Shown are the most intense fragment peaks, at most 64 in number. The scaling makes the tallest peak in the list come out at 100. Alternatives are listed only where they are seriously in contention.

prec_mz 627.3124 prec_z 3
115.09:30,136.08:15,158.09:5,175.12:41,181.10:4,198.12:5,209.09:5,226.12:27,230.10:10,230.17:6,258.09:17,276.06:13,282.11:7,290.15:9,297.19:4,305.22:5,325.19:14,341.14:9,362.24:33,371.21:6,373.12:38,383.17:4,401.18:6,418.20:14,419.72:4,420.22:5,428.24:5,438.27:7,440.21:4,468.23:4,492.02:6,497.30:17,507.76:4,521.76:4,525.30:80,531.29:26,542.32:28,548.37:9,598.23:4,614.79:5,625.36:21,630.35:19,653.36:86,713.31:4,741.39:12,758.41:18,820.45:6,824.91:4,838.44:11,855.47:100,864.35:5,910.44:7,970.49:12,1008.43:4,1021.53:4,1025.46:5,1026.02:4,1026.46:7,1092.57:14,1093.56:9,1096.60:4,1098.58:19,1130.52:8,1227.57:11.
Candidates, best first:
- [TMTpro]-GYQPC[Carbamidomethyl]DPQVIQDR | 0.99
Modified residues: a TMTpro tag on the N-terminus and carbamidomethylation on C5 | Monoisotopic mass: 1878.9219 Da | Error: -3.5 ppm | Share of listed intensity explained: 78% | Bond coverage: 12 of 12 | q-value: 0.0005 | Source protein: Spectrin beta chain, erythrocytic (SPTB, P11277) | Location: 599-611 | Species: Homo sapiens | Precursor neutral mass: 1878.915 Da
Fragment ions:
  136.08 Imm-Y
  158.09 y1-NH3+
  175.12 y1+
  198.12 internal QP-CO
  226.12 internal QP
  230.10 internal PC[Carbamidomethyl]-CO
  258.09 internal PC[Carbamidomethyl]
  276.06 internal C[Carbamidomethyl]D
  290.15 y2+
  305.22 whole tag
  325.19 internal PQV
  341.14 internal DPQ
  362.24 b1+
  373.12 internal PC[Carbamidomethyl]D
  401.18 y3-NH3+
  418.20 y3+
  419.72 y7-NH3++
  428.24 y7++
  438.27 internal PQVI
  440.21 internal DPQV
  497.30 a2+
  525.30 b2+
  531.29 y4+
  598.23 internal PC[Carbamidomethyl]DPQ
  625.36 a3+
  630.35 y5+
  653.36 b3+
  741.39 y6-NH3+
  758.41 y6+
  838.44 y7-NH3+
  855.47 y7+
  910.44 b5+
  970.49 y8+
  1008.43 b6-NH3+
  1025.46 b6+
  1130.52 y9+
  1227.57 y10+

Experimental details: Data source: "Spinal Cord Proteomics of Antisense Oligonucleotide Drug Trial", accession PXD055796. Material from Homo sapiens was analysed. The sample: run type: fraction series; material: spinal cord tissue; extract: high-pH reversed-phase peptide fraction; fraction: 49. Digest: trypsin. Tandem mass spectra were obtained on Orbitrap Astral by means of HCD fragmentation.